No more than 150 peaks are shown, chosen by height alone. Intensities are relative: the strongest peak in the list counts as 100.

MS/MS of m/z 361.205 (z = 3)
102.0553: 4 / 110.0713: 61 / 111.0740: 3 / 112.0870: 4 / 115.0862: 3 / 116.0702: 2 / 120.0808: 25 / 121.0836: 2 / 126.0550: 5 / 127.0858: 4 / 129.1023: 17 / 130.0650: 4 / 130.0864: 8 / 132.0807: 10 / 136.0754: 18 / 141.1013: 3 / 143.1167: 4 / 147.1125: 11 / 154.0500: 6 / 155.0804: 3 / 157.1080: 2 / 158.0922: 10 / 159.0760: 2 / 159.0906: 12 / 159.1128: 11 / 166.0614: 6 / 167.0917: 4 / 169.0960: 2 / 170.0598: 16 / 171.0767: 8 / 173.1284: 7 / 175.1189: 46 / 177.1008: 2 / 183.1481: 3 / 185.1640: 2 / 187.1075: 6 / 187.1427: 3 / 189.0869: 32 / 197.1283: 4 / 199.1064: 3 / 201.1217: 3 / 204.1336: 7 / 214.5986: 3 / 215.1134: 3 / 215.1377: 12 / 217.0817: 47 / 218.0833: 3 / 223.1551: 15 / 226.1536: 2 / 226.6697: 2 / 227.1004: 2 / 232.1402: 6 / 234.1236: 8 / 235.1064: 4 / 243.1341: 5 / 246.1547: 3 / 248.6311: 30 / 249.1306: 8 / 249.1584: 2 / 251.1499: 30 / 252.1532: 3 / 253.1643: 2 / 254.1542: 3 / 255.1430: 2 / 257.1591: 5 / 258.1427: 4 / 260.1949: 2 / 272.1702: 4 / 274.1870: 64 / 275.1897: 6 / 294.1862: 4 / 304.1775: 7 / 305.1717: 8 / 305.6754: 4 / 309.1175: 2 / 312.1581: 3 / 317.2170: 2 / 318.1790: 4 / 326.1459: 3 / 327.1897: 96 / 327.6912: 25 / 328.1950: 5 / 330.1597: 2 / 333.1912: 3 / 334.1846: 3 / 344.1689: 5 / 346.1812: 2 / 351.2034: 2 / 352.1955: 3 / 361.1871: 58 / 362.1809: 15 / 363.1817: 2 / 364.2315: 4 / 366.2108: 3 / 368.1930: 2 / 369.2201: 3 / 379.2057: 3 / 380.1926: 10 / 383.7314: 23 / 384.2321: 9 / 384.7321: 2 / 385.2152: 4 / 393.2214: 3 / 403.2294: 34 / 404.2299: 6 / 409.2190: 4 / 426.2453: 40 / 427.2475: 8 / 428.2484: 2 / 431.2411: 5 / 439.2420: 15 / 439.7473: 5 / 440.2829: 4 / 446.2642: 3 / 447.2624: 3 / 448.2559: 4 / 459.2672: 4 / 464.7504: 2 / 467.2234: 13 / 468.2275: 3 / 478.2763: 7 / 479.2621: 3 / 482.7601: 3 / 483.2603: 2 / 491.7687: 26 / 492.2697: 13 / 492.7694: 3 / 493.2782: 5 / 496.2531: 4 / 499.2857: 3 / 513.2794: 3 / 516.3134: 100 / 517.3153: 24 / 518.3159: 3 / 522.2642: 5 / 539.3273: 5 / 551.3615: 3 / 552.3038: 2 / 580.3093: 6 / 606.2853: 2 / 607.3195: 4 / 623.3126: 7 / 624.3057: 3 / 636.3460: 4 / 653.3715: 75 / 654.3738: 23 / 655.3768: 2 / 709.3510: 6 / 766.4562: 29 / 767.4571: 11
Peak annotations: 102.0553 -> imm E | 110.0713 -> imm H | 111.0740 -> imm H M+1 | 112.0870 -> imm R-NH3 | 157.1080 -> y1-H2O | 158.0922 -> y1-NH3 | 159.1128 -> a2 | 169.0960 -> b2-H2O | 175.1189 -> y1 | 187.1075 -> b2 | 189.0869 -> SE-CO internal | 215.1377 -> EL-CO internal | 217.0817 -> SE internal | 218.0833 -> SE internal M+1 | 223.1551 -> LH-CO internal | 243.1341 -> EL internal | 251.1499 -> LH internal | 252.1532 -> LH internal M+1 | 257.1591 -> y2-NH3 | 274.1870 -> y2 | 275.1897 -> y2 M+1 | 327.1897 -> y5(2+) | 327.6912 -> y5(2+) M+1 | 328.1950 -> y5(2+) M+2 | 362.1809 -> ELH-H2O internal | 363.1817 -> ELH-H2O internal M+1 | 364.2315 -> LHL internal | 380.1926 -> ELH internal | 383.7314 -> y6(2+) | 384.2321 -> y6(2+) M+1 | 384.7321 -> y6(2+) M+2 | 385.2152 -> y3-H2O | 403.2294 -> y3 | 404.2299 -> y3 M+1 | 448.2559 -> y7(2+) | 467.2234 -> SELH internal | 468.2275 -> SELH internal M+1 | 479.2621 -> HLEV internal | 482.7601 -> y8-H2O(2+) | 483.2603 -> y8-H2O(2+) M+1 | 491.7687 -> y8(2+) | 492.2697 -> y8(2+) M+1 | 492.7694 -> y8(2+) M+2 | 493.2782 -> ELHL internal | 499.2857 -> y4-NH3 | 516.3134 -> y4 | 517.3153 -> y4 M+1 | 518.3159 -> y4 M+2 | 636.3460 -> y5-NH3 | 653.3715 -> y5 | 654.3738 -> y5 M+1 | 655.3768 -> y5 M+2 | 766.4562 -> y6 | 767.4571 -> y6 M+1
Proposed sequence: VSELHLEVR (99%)
Chemical formula: C47H80N14O15
Calculated monoisotopic mass: 1080.5928 Da
Share of listed intensity explained: 62%
Bond coverage: 8 of 8
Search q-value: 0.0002
From protein: Protein kinase C and casein kinase substrate in neurons 2 (PACSIN2, A0A9L0T362)
Position in protein: 141-149
Protein's organism: Equus caballus
Neutral mass: 1080.593 Da
Order taken from the database: none

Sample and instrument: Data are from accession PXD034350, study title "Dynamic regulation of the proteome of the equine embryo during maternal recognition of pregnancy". Species: Equus caballus. Sample details: material: embryo (conceptus). Cleavage enzyme: trypsin. Recorded with HCD fragmentation (instrument: Q Exactive HF).